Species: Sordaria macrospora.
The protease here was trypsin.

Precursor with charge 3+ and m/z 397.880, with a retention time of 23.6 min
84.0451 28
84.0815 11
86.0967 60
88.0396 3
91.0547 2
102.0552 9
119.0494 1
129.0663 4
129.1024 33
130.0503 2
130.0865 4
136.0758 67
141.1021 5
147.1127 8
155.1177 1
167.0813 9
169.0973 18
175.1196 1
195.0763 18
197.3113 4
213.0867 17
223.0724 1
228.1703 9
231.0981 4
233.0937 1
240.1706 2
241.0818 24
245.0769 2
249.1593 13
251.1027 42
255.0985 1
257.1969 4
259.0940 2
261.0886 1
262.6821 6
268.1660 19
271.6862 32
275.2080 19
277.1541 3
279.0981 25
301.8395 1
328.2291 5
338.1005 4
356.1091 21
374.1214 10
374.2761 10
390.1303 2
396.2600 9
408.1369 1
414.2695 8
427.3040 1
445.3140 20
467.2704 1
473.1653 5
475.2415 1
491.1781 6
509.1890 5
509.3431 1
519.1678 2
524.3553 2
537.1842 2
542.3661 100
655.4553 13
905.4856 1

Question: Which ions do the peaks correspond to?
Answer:
147.1127  y1
275.2080  y2
374.2761  y3
445.3140  y4
542.3661  y5
271.6862  y5^2+
655.4553  y6
328.2291  y6^2+
467.2704  y8^2+
259.0940  b2
374.1214  b3
537.1842  b4
129.1024  y1-H2O
130.0865  y1-NH3
257.1969  y2-H2O
427.3040  y4-H2O
241.0818  b2-H2O
356.1091  b3-H2O
519.1678  b4-H2O
102.0552  a1
231.0981  a2
509.1890  a4
141.1021  internal PA-CO
169.0973  internal PA
228.1703  internal VK
245.0769  internal ED
249.1593  internal YL-CO
251.1027  internal DY-CO
268.1660  internal PAV
277.1541  internal YL
279.0981  internal DY
396.2600  internal PAVK
84.0451  imm(E-H2O)
84.0815  imm(K-NH3)
86.0967  imm(L/I)
88.0396  imm(D)
136.0758  imm(Y)

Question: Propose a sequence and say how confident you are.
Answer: EEDYLPAVKK [0.99]

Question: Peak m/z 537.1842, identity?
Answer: Assignment for m/z 537.1842: b4, i.e. the first 4 residues (EEDY), charge 1+.